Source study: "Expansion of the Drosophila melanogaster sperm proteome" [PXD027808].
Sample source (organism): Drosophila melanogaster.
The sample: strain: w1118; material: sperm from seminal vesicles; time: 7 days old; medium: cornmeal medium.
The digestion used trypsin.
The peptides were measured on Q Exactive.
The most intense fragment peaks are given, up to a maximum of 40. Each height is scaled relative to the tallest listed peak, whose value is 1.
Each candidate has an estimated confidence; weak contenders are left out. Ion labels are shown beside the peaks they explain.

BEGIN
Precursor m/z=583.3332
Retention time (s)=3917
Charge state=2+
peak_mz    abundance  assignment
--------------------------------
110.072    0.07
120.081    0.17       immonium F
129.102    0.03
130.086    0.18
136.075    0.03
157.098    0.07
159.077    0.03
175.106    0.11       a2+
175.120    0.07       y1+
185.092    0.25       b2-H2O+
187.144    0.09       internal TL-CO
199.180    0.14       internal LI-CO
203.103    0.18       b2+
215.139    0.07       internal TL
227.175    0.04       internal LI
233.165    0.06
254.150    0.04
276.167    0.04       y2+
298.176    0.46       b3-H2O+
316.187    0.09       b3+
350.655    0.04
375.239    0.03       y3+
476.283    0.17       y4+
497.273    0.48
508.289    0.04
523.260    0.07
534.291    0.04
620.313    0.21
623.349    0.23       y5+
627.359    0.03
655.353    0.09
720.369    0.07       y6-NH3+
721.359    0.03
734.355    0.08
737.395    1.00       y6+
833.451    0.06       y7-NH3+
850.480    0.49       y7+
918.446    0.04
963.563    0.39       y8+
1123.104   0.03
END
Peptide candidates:
  TTLINFTVTR | secure
Modified residues: none; Calculated mass: 1164.6503 Da; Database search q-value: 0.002